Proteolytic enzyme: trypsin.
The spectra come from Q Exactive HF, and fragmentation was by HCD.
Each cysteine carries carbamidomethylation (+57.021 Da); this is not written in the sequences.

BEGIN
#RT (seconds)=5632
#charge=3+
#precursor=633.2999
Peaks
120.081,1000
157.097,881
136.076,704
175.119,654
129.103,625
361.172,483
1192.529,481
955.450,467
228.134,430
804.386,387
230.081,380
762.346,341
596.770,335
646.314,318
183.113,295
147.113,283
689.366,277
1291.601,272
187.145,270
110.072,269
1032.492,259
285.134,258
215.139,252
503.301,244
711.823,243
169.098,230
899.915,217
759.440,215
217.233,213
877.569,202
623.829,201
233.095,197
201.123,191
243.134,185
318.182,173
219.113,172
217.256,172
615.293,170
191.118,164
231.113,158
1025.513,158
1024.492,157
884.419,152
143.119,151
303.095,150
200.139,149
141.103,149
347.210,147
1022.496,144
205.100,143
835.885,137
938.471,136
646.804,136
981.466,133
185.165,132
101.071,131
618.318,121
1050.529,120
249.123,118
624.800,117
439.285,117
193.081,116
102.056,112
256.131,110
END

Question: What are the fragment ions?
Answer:
175.119,y1 +R
503.301,y4 +EAK
618.318,y5 +D
689.366,y6 +A
804.386,y7 +D
1032.492,y8 +K[+100.0160]
1192.529,y9 +C
596.770,y9++
1291.601,y10 +V
711.823,y11++ +M
762.346,y12++ +T
835.885,y13++ +F
899.915,y15++ +GA
157.097,b2 +VG
228.134,b3 +A
129.103,a2
200.139,a3
191.118,internal-AF-CO
205.100,internal-TM-CO
219.113,internal-AF
231.113,internal-FT-H2O
233.095,internal-TM
249.123,internal-FT
102.056,E immonium
120.081,F immonium

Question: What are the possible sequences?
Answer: VGAFTMVCK[+100.0160]DADEAKR
Reliability: 0.90